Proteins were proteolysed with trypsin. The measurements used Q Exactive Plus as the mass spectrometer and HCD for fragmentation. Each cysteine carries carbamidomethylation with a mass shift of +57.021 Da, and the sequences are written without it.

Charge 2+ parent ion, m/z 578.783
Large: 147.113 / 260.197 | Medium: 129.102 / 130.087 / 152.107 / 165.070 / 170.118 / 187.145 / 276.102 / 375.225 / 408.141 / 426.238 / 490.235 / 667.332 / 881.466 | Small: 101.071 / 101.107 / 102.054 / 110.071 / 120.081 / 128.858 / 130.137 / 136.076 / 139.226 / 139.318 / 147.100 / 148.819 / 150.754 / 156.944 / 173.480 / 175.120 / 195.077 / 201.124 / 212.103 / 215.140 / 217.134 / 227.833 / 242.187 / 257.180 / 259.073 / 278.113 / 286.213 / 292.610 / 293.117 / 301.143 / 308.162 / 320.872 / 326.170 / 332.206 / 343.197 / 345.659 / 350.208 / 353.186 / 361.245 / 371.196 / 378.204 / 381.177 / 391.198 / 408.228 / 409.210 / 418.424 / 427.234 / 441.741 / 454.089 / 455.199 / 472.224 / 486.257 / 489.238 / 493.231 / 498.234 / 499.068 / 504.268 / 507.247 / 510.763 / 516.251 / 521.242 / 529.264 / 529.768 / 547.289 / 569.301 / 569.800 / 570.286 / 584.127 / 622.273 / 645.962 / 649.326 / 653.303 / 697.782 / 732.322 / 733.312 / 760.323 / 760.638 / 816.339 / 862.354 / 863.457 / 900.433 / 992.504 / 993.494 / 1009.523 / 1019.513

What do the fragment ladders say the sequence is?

For the precursor at m/z 578.783 in charge state 2+, the neutral mass is 1155.551 Da.

y ions: C-terminus first, starting mass water plus a proton (19.018):
y1 147.113: +128.095 = K
y2 260.197: +113.084 = L/I
y3 375.225: +115.028 = D
y4 504.268: +129.043 = E
y5 667.332: +163.064 = Y
y? 881.466: +214.134 = a gap that fits L/I + T (order open)
y? 1009.523: +128.057 = Q
Subtracting the last y ion from MH+: 147.04 = M(+15.99)

b ions read from the N-terminal end; the starting point is a proton (1.007):
b2 276.102: +275.095 = a gap that fits M(+15.99) + Q (order open)
b? 490.235: +214.133 = a gap that fits L/I + T (order open)
b? 653.303: +163.068 = Y

From these steps alone: M(ox)Q[gap 214.133]YEDLK. Each L may be isoleucine.

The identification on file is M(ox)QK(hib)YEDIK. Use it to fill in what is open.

K(hib) accounts for the 214.133 gap (calc. 214.132).
Total: 1155.548 Da calculated, 1155.551 Da from the precursor.

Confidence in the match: probable
Labelled peaks:
ion	m/z
y2	260.20
y1	147.11
y5	667.33
y1-H2O	129.10
y1-NH3	130.09
b3	490.24
y3	375.23
y6	881.47
internal YED	408.14
b2	276.10
b3-CH4SO	426.24
y7-NH3	992.50
y4	504.27
internal K(hib)YED	622.27
immonium Q	101.07
internal K(hib)Y-CO	350.21
internal K(hib)Y	378.20
b2-CH4SO	212.10
y2-H2O	242.19
internal K(hib)YE	507.25
internal K(hib)YE-H2O	489.24
y4-H2O	486.26
b3-H2O	472.22
immonium Y	136.08
y6-H2O	863.46
b2-NH3	259.07
internal QK(hib)	343.20
b4	653.30
y5-H2O	649.33
y7	1009.52
immonium K	101.11
immonium E	102.05